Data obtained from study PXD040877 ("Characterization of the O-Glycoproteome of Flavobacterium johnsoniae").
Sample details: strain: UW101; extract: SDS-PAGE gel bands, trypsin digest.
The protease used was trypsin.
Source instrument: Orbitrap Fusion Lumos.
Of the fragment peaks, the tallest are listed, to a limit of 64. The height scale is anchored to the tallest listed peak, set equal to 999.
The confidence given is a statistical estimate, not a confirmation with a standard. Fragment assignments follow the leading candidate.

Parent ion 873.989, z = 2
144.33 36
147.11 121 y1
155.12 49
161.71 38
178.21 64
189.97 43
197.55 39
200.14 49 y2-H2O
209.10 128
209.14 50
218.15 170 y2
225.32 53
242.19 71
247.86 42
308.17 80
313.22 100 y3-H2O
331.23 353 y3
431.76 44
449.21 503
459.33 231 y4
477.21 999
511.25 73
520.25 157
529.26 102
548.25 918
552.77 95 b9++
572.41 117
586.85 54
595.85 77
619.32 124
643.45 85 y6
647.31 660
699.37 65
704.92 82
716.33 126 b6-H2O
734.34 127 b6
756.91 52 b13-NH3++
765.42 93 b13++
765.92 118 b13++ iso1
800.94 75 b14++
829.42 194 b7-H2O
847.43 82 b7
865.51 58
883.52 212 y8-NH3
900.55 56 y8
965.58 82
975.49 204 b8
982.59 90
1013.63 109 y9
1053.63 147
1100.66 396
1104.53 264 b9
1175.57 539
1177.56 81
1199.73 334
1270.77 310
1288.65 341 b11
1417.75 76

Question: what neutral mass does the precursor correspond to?
The m/z less the proton mass (1.00728), all multiplied by 2, is 1745.963 Da.

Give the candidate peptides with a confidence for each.
EM[Oxidation]KLSELQEIAKLAK
Confidence: confident, 98%

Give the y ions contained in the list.
y1, y2, y3, y4, y6, y8 and y9.

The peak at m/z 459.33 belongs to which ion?
Identity of m/z 459.33: y4 - the last 4 residues (KLAK), charge 1+.

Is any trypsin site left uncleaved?
The number of missed sites is 2: after K3 and K12.

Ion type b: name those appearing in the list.
b6, b7, b8, b9, b11, b13 and b14.